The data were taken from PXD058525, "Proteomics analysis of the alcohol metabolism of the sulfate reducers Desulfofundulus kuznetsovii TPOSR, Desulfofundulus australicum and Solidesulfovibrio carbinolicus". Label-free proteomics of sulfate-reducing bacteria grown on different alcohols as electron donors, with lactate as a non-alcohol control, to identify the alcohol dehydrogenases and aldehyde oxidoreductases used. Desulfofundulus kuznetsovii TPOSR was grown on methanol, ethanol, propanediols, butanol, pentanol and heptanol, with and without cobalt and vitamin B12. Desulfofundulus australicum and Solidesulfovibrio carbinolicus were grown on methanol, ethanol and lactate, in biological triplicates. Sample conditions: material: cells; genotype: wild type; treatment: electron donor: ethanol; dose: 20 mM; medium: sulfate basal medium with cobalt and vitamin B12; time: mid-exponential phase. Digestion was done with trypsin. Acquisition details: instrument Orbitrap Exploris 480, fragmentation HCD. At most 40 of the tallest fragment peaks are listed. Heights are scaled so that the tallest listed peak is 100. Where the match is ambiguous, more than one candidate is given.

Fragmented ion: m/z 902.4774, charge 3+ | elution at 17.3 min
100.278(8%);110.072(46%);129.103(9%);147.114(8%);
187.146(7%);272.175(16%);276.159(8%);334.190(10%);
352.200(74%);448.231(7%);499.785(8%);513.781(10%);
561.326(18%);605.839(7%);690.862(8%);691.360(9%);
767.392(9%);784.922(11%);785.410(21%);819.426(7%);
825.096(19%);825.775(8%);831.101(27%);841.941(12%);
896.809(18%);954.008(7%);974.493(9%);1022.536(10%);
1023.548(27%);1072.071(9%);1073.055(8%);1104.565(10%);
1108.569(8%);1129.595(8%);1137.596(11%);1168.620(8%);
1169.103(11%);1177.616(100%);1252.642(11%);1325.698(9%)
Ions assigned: 147.114 -> y1 +K, 276.159 -> y2 +E, 561.326 -> y5 +ATL, 1023.548 -> y9, 1137.596 -> y10 +N, 1252.642 -> y11 +D, 690.862 -> y12 2+ +K, 954.008 -> y18 2+, 1022.536 -> y19 2+ +H, 1072.071 -> y20 2+ +V, 1177.616 -> y22 2+ +PN, 785.410 -> y22 3+, 831.101 -> y23 3+ +H, 352.200 -> b3 +TLH, 513.781 -> b10 2+, 605.839 -> b12 2+ +LA, 1325.698 -> b13 +D, 784.922 -> b15 2+ +KD, 841.941 -> b16 2+ +N, 1073.055 -> b20 2+, 1108.569 -> b21 2+ +A, 129.103 -> y1-H2O, 1168.620 -> y22-H2O 2+, 1169.103 -> y22-NH3 2+, 334.190 -> b3-H2O, 448.231 -> b9-H2O 2+, 187.146 -> a2, 896.809 -> parent-NH3 3+, 110.072 -> imm. H, 691.360 -> y12 2+ M+1
Peptide matches:
  TLHPNVHGGILADKDNPEHVATLEK 0.99
Modified residues: none | Elemental formula: C118H189N35O38 | Intensity explained: 84% | Bond coverage: 15 of 24 | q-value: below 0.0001 | Source protein: IMP cyclohydrolase (C3Y92_19350, A0A4P6HUU4) | Location: 69-93